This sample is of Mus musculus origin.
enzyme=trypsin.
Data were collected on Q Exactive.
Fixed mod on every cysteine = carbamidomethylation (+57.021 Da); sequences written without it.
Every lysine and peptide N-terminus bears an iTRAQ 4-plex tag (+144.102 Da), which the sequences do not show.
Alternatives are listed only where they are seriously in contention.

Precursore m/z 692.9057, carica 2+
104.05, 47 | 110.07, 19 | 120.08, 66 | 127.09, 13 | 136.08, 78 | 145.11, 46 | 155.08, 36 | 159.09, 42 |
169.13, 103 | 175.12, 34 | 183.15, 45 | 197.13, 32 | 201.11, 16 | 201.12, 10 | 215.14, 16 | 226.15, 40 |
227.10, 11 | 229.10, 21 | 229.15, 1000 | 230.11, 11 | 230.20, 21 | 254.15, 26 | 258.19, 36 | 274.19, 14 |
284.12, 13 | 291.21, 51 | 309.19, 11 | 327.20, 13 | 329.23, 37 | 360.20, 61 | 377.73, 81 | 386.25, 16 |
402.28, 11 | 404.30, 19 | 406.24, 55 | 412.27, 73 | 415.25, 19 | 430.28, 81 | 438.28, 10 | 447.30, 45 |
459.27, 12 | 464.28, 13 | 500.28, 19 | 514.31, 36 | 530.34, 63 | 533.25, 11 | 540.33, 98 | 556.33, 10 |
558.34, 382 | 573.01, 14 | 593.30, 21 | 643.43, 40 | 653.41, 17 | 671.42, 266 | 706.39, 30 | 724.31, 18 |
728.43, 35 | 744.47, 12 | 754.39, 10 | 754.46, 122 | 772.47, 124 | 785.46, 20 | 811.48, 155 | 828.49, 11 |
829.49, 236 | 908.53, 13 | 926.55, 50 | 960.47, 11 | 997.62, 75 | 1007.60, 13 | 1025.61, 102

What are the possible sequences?
LATQLTGPVMPI - 99%

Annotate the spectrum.
104.05  Imm-M
127.09  int GP-CO
145.11  intact tag
155.08  int GP
169.13  int PV-CO
197.13  int PV
201.11  int MP-CO
215.14  int LT
229.10  int MP
229.15  y2
230.11  int TQ
230.20  a1
254.15  int GPV
258.19  b1
329.23  b2
360.20  y3
402.28  a3
412.27  b3-H2O
430.28  b3
459.27  y4
530.34  a4
540.33  b4-H2O
558.34  b4
643.43  a5
653.41  b5-H2O
671.42  b5
744.47  a6
754.46  b6-H2O
772.47  b6
811.48  b7-H2O
829.49  b7
908.53  b8-H2O
926.55  b8
997.62  a9
1007.60  b9-H2O
1025.61  b9

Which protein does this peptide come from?
Large ribosomal subunit protein eL13 (Rpl13, P47963), residues 146 to 157.